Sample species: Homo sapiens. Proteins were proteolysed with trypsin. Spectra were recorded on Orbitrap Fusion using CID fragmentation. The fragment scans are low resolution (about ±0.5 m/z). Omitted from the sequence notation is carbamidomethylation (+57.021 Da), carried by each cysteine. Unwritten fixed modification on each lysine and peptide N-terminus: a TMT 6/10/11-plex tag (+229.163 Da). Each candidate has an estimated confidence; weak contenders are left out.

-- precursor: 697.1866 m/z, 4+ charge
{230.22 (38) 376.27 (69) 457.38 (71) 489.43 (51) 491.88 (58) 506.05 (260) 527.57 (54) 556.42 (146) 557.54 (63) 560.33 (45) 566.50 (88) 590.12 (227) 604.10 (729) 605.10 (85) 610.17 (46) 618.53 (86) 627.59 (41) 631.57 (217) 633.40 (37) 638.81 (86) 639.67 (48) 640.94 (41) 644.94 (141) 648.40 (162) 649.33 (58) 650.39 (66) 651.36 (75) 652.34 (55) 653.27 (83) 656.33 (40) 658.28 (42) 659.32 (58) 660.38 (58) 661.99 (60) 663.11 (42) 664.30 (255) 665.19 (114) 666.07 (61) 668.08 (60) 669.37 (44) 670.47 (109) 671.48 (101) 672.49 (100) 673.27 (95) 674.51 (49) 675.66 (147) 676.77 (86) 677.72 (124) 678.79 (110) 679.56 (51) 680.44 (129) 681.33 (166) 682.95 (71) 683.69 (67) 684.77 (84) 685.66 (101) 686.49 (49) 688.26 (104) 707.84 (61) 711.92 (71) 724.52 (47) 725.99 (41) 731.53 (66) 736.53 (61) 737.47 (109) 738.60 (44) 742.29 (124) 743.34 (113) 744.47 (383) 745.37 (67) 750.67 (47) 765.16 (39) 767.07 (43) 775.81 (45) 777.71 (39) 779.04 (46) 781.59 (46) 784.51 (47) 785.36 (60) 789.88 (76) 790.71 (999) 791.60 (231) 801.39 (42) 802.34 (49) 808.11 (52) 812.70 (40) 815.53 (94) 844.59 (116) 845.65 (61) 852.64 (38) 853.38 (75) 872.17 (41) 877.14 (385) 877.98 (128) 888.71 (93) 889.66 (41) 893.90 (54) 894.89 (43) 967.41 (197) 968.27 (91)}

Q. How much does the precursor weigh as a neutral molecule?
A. 2784.717 Da, from (m/z − 1.00728) × 4.

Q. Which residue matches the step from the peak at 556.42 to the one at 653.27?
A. A residue mass of 97.05, that of proline (P), matches the observed gap of 96.85.

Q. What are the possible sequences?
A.
1. NLVPKPVPPPSKPNAWK | 99%

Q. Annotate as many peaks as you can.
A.
y_1+: 376.27
b_2+: 457.38
b_5++: 506.05
b_3+: 556.42
b_3+ isotope: 557.54
b_7++: 604.10
y_3+: 633.40
y_7++: 644.94
b_12+++: 648.40
b_4+: 653.27
y_9++ or b_15+++: 742.29
y_14+++: 744.47
y_10++: 790.71
y_5+: 844.59
y_5+ isotope: 845.65
y_12++: 888.71

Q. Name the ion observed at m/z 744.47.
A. At m/z 744.47 the ion is y_14+++, which denotes the last 14 residues (PKPVPPPSKPNAWK), charge 3+.

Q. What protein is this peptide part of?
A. Vasculin-like protein 1 (GPBP1L1, Q9HC44), residues 237 to 253.

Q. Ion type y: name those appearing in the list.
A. y1, y3, y5, y7, y10, y12 and y14.